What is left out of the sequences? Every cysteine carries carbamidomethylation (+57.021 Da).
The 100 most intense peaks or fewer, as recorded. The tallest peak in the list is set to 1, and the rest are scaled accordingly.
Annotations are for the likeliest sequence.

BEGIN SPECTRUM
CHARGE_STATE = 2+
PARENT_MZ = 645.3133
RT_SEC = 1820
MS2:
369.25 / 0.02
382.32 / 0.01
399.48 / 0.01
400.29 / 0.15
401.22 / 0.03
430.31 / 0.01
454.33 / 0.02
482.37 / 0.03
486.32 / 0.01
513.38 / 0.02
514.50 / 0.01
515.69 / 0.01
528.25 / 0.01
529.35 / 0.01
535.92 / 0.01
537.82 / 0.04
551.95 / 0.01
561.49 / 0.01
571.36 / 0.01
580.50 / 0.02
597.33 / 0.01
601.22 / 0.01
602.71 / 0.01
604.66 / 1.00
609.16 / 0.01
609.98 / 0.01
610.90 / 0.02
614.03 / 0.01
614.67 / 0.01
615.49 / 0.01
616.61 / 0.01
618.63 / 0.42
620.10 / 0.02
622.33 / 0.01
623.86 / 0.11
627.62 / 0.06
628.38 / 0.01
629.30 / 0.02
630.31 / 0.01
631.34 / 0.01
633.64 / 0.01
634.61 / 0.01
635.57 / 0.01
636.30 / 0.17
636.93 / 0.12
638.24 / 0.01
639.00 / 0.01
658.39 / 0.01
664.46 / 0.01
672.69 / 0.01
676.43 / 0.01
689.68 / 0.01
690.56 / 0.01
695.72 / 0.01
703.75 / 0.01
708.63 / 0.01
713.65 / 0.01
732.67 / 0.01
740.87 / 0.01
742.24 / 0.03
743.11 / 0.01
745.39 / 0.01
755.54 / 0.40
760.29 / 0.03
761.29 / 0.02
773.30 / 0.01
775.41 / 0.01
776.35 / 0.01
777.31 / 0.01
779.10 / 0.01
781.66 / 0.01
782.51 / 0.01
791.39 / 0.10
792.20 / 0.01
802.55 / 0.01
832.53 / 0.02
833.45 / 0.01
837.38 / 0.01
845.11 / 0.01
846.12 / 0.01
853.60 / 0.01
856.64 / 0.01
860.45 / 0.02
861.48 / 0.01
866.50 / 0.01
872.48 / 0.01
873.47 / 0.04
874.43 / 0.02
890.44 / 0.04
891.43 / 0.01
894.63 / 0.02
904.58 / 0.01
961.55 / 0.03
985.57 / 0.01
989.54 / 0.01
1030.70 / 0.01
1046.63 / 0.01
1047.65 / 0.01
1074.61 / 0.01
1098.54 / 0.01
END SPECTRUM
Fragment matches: y4 400.29 | y4 M+1 401.22 | y5 513.38 | y5 M+1 514.50 | b5-NH3 629.30 | b5-NH3 M+1 630.31 | precursor-H2O++ 636.30 | b6-NH3 760.29 | b6-NH3 M+1 761.29 | b7-NH3 873.47 | b7-NH3 M+1 874.43 | b7 890.44 | b7 M+1 891.43
Peptide call: QDWDTMIPVGK [high]
Chemical formula: C57H88N14O18S
Theoretical neutral mass: 1288.6122 Da
Precursor error: -0.1 ppm
Matched intensity: 15%
Backbone bonds with an ion: 2 of 10
Neutral mass: 1288.612 Da

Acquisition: Sample origin: Eubacterium limosum. Sample conditions: strain: ATCC 8486; material: cells; medium: defined medium with 50 mM proline betaine; treatment: growth substrate proline betaine. Proteins were cut into peptides with trypsin. Measured on Orbitrap Fusion. MS2 resolution: low (0.5 m/z tolerance).